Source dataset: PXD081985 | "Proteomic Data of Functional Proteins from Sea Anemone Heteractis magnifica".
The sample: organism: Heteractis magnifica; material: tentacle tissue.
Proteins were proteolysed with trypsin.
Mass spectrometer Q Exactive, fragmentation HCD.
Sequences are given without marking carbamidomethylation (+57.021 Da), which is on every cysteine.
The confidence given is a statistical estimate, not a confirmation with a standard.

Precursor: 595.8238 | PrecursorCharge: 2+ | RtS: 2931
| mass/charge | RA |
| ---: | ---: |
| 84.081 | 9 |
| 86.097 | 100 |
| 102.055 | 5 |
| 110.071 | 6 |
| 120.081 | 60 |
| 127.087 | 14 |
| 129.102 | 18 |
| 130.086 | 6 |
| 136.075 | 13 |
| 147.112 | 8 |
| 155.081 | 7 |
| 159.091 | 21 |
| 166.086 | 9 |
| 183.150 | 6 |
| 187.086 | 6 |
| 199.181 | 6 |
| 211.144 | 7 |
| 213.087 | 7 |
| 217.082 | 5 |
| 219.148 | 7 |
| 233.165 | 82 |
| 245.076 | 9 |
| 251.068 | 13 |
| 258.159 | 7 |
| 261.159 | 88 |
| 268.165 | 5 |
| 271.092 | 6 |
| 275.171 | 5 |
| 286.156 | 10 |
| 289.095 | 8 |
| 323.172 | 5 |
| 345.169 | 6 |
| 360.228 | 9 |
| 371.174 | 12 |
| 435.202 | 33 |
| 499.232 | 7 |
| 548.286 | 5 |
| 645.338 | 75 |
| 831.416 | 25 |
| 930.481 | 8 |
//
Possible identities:
- IFVWPICQK, very high
Precursor mass error: +1.1 ppm
Intensity explained: 83%
Backbone bonds with an ion: 7 of 8
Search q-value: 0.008
Neutral mass: 1189.633 Da
Order taken from the database: I1-F2
Assigned peaks: immonium K-NH3 (84.081) | immonium L/I (86.097) | immonium F (120.081) | y1-H2O+ (129.102) | y1-NH3+ (130.086) | y1+ (147.112) | immonium W (159.091) | internal-PI-CO (183.150) | internal-PI (211.144) | a2+ (233.165) | internal-VW-CO (258.159) | b2+ (261.159) | y2+ (275.171) | internal-VW (286.156) | internal-CQ (289.095) | y5++ (323.172) | b3+ (360.228) | internal-PIC (371.174) | y3+ (435.202) | internal-PICQ (499.232) | y4+ (548.286) | y5+ (645.338) | y6+ (831.416) | y7+ (930.481)